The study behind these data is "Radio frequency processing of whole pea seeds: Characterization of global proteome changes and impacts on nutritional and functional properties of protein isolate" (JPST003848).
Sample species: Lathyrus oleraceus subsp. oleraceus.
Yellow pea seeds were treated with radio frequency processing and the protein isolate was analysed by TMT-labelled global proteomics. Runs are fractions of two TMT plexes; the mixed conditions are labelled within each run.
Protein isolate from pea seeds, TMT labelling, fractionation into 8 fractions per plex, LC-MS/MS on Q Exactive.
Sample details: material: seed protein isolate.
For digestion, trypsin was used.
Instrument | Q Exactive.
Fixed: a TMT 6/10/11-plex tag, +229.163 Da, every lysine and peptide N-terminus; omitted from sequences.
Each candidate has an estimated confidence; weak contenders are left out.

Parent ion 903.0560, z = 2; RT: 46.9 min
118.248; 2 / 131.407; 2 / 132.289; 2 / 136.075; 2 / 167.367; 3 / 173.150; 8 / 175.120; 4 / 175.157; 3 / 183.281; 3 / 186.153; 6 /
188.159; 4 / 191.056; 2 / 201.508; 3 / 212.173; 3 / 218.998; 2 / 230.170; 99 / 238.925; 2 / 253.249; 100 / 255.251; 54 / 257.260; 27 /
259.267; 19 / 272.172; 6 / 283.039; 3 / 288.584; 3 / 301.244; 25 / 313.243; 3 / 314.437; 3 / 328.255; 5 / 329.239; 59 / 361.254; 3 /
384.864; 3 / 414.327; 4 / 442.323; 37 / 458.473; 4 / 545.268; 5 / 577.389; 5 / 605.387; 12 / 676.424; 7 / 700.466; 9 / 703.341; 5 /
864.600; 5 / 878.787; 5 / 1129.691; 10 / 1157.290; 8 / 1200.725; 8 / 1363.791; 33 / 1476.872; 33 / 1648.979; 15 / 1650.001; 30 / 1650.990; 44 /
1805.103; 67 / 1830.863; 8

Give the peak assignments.
175.120 -> y1 +R, 272.172 -> y2 +P, 700.466 -> y4 +AK, 1129.691 -> y8, 1200.725 -> y9 +A, 1363.791 -> y10 +Y, 1476.872 -> y11 +I, 329.239 -> b1 +V, 442.323 -> b2 +I, 605.387 -> b3 +Y, 676.424 -> b4 +A, 301.244 -> a1, 414.327 -> a2, 577.389 -> a3, 1805.103 -> precursor, 136.075 -> imm Y, 230.170 -> tag ion

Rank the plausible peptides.
VIYASQLTAKPR
Confidence: near certain

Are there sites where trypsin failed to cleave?
Count: 0.